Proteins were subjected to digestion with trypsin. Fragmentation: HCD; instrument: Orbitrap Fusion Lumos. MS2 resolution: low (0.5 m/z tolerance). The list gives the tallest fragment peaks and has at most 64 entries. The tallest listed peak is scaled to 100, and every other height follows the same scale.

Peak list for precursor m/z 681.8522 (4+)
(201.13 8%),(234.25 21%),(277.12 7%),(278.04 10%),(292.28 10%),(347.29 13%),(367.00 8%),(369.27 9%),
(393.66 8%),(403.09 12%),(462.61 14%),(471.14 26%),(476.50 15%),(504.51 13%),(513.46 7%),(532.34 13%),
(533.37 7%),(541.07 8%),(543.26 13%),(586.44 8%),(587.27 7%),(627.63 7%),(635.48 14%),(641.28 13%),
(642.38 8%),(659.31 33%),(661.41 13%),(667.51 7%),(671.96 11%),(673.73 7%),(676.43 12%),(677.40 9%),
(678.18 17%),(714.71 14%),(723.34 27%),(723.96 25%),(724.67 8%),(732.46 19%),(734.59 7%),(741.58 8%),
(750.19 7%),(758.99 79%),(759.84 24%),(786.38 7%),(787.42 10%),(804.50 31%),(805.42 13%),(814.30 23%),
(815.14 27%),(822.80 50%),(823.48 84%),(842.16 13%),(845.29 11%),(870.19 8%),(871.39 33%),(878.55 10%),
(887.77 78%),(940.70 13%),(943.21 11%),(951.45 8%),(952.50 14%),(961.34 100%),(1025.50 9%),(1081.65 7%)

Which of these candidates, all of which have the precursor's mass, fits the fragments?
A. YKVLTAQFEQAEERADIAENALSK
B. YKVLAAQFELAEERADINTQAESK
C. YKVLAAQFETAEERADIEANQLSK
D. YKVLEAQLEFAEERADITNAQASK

YKVLTAQFEQAEERADIAENALSK (A).

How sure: firm
Peak labels:
961.34 y17 2+
758.99 y14 2+
887.77 y16 2+
822.80 y15 2+
659.31 y12 2+
804.50 b7
723.34 y13 2+
234.25 y2
732.46 y7
476.50 b8 2+
347.29 y3
940.70 b16 2+
504.51 b4
532.34 y5
641.28 y17 3+
805.42 b7 M+1
661.41 y6
676.43 b6
403.09 b7 2+
292.28 b2
367.00 y7 2+
541.07 b9 2+
951.45 b8